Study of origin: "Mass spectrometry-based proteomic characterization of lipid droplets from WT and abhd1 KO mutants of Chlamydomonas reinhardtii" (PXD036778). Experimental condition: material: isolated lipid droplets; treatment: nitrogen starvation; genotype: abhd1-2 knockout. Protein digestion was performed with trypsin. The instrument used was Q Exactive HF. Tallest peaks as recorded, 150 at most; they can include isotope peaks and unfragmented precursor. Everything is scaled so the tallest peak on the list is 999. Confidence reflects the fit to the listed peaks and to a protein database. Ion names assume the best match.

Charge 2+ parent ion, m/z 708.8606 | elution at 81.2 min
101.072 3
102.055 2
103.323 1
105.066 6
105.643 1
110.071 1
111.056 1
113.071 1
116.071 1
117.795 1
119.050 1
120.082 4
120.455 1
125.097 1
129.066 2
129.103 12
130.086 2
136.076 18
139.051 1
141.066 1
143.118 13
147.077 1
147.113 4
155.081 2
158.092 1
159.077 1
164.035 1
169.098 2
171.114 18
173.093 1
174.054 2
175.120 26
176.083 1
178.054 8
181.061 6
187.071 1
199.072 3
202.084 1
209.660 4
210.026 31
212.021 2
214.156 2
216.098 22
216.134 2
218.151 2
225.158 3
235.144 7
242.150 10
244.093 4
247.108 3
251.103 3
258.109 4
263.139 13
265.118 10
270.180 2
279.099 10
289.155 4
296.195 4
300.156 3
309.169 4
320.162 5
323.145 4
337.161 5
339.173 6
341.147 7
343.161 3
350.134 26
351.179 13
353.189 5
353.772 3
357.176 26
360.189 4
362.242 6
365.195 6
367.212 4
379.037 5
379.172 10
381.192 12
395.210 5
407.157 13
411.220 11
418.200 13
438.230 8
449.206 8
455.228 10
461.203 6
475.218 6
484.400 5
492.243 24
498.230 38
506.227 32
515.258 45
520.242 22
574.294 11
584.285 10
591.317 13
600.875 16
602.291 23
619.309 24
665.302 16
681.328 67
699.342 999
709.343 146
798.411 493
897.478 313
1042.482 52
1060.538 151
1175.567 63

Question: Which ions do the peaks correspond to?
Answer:
175.120,y(1) +R
418.200,y(4) +GAD
515.258,y(5) +P
602.291,y(6) +S
699.342,y(7) +P
798.411,y(8) +V
897.478,y(9) +V
1060.538,y(10) +Y
1175.567,y(11) +D
171.114,b(2) +GL
242.150,b(3) +A
357.176,b(4) +D
520.242,b(5) +Y
619.309,b(6) +V
158.092,y(1)-NH3
498.230,y(5)-NH3
584.285,y(6)-H2O
681.328,y(7)-H2O
143.118,a(2)
214.156,a(3)
492.243,a(5)
591.317,a(6)
101.072,int. GA-CO
129.066,int. GA
155.081,int. PG
159.077,int. AD-CO
187.071,int. AD
235.144,int. YV-CO
244.093,int. GAD
251.103,int. DY-CO
263.139,int. YV
279.099,int. DY
296.195,int. VVP
300.156,int. LAD
341.147,int. PGAD
350.134,int. ADY
449.206,int. ADYV
136.076,Y immonium

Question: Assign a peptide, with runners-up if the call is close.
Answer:
- GLADYVVPSPGADR, 99%

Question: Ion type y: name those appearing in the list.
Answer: y1, y4, y5, y6, y7, y8, y9, y10 and y11.